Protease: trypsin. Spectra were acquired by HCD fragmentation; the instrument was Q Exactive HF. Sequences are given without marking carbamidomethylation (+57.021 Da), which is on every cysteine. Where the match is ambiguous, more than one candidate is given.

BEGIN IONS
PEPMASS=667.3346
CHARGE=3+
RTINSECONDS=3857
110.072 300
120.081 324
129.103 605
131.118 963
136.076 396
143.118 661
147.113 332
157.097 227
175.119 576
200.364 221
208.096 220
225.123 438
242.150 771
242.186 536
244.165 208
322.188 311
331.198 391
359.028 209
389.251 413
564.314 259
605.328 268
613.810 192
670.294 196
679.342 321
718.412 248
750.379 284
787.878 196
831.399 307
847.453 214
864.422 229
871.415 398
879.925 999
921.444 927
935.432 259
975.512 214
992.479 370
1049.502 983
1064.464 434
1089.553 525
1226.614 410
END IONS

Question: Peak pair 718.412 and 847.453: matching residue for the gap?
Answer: The match is glutamate (E): gap 129.041, residue mass 129.043.

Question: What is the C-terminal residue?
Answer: That is arginine (R).

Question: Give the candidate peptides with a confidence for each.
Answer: LQPSANYHNQELTDLTR (prob. 99%)

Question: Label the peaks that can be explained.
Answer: 110.07 (imm. H); 136.08 (imm. Y); 175.12 (y1); 225.12 (b2-NH3); 242.15 (b2); 389.25 (y3); 605.33 (y5); 613.81 (y10^2+); 670.29 (internal-PSANYH); 718.41 (y6); 787.88 (y13^2+); 831.40 (y14^2+); 847.45 (y7); 871.42 (y15-NH3^2+); 879.93 (y15^2+); 975.51 (y8); 1089.55 (y9); 1226.61 (y10)
Probable co-eluting peptide: ADVGAGNADLEFR, charge 2, m/z 667.82; its peaks: 322.19 (y2); 564.31 (y4); 679.34 (y5); 750.38 (y6); 864.42 (y7); 921.44 (y8); 992.48 (y9); 1049.50 (y10)